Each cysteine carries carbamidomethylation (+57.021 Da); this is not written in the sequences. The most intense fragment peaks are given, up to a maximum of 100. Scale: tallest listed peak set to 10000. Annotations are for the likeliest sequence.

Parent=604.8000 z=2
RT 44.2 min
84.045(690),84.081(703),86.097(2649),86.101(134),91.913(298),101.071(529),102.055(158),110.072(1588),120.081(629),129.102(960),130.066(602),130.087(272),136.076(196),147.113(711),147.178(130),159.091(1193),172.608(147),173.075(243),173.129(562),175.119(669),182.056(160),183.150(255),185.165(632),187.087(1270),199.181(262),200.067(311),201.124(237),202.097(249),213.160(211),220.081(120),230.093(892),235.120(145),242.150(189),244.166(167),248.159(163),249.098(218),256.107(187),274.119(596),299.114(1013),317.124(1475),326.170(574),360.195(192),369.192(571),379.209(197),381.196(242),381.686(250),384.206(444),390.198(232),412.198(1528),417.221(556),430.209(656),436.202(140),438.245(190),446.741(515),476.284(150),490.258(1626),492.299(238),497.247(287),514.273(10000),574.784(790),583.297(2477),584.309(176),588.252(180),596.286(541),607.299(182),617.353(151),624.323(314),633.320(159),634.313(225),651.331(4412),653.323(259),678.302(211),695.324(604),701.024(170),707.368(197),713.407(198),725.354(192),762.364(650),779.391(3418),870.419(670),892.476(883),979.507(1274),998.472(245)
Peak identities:
175.119: y1 +R
360.195: y3 +GQ
417.221: y4 +G
514.273: y5 +P
651.331: y6 +H
326.170: y6^2
779.391: y7 +Q
390.198: y7^2
892.476: y8 +I
446.741: y8^2
979.507: y9 +S
490.258: y9^2
230.093: b1 +[+43.0058]-W
317.124: b2 +S
430.209: b3 +I
695.324: b5 +QH
497.247: y5-NH3
762.364: y7-NH3
381.686: y7-NH3^2
299.114: b2-H2O
412.198: b3-H2O
678.302: b5-NH3
202.097: a1
596.286: prec-NH3^2
173.129: SI-CO internal
201.124: SI internal
235.120: HP internal
242.150: IQ internal
379.209: IQH internal
84.045: imm Q-NH3
86.097: imm L/I
101.071: imm Q
110.072: imm H
159.091: imm W
Sequence: [+43.0058]-WSIQHPGGQR (prob. 0.99)
Mods: carbamylation on the N-terminus
Formula: C52H77N19O15
Monoisotopic mass: 1207.5847 Da
Error: +0.7 ppm
Intensity explained: 69%
Cleavages seen: 8 of 9
Source protein: Acyl-CoA 6-desaturase (FADS2, O95864)
Residues: 49-58
Protein's organism: Homo sapiens
Precursor neutral mass: 1207.585 Da

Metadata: The sample derives from Homo sapiens. Experimental condition: strain: U2OS; treatment: hydroxyurea; time: 2 h; extract: His10-SUMO-2 conjugate purification (denaturing). Enzyme used for proteolysis: trypsin. Fragmentation | HCD.